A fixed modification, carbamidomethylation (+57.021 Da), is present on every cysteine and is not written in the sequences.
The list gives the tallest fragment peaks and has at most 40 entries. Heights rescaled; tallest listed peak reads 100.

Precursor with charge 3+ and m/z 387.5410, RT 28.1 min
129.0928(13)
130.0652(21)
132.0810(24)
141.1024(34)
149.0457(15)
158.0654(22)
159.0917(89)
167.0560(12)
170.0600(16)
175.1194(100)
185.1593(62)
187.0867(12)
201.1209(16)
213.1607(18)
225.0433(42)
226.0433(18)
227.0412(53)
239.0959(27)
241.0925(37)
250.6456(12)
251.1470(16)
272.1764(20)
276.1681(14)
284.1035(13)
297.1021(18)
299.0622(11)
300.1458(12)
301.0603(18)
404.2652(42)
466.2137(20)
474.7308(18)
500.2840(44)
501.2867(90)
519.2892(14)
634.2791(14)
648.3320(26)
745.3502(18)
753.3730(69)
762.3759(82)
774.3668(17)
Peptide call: VLWNEDTRK (0.99)
Modified residues: none | Elemental formula: C51H81N15O16 | Calculated mass: 1159.5986 Da | Cleavages seen: 5 of 8 | Neutral mass: 1159.601 Da | Order taken from the database: V1-L2, T7-K9
Peak labels:
- 159.0917: immonium W
- 213.1607: b2
- 404.2652: y3
- 466.2137: y7-NH3^2
- 474.7308: y7^2
- 519.2892: y4
- 648.3320: y5
- 745.3502: y6-NH3
- 762.3759: y6

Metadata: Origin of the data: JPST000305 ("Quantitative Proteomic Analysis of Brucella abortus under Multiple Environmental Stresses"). Source species: Brucella abortus. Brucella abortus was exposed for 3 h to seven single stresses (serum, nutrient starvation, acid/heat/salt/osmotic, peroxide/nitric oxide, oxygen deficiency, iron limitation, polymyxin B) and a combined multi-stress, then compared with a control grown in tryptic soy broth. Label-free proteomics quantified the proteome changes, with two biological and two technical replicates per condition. The sample: strain: 104-M; material: cells. The protein sample was treated with trypsin for digestion. Run on Q Exactive.